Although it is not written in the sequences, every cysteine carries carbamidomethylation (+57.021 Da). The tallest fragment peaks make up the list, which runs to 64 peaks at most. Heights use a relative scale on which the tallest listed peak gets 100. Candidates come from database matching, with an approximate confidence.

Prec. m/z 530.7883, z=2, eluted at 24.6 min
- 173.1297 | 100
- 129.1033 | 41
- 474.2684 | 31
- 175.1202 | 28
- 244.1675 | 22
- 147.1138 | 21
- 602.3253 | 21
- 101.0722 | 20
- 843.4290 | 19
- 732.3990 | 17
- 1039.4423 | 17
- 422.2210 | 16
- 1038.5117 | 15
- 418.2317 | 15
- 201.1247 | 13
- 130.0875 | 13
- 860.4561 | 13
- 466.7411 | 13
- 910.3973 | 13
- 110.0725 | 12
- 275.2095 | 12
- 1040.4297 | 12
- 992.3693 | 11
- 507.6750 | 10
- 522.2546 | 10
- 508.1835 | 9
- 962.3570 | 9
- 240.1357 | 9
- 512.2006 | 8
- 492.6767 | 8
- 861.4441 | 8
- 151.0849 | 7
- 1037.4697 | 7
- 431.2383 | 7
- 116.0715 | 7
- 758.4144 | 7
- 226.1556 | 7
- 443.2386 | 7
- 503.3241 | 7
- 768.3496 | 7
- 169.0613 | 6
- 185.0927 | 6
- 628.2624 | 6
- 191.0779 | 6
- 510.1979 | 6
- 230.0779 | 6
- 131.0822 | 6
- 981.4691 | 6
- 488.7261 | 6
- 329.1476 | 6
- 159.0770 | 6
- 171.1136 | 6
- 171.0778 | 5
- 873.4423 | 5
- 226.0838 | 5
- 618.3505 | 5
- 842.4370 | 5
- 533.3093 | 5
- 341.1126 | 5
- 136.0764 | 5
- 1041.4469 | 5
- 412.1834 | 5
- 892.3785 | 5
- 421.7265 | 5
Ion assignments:
147.1138: y1 +K
275.2095: y2 +K
503.3241: y4 +VE
618.3505: y5 +D
732.3990: y6 +N
860.4561: y7 +Q
201.1247: b2 +SL
129.1033: y1-H2O
130.0875: y1-NH3
842.4370: y7-H2O
843.4290: y7-NH3
421.7265: y7-H2O++
422.2210: y7-NH3++
173.1297: a2
329.1476: internal-NDV
101.0722: immonium Q
Candidate: SLQNDVEKK, probability 99%
PTMs: none
Formula: C44H77N13O17
Error: +5.7 ppm
Matched intensity: 41%
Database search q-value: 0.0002
Protein: HotDog ACOT-type domain-containing protein (CAALFM_C404160WA, Q5A5V8)
Species: Candida albicans
Neutral mass: 1059.562 Da
Residues the ladder does not order: S1-L2, V6-E7

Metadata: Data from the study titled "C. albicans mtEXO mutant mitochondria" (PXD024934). Organism(s): Candida albicans. Proteolysis: trypsin. The spectra come from LTQ Orbitrap Elite, and fragmentation was by HCD.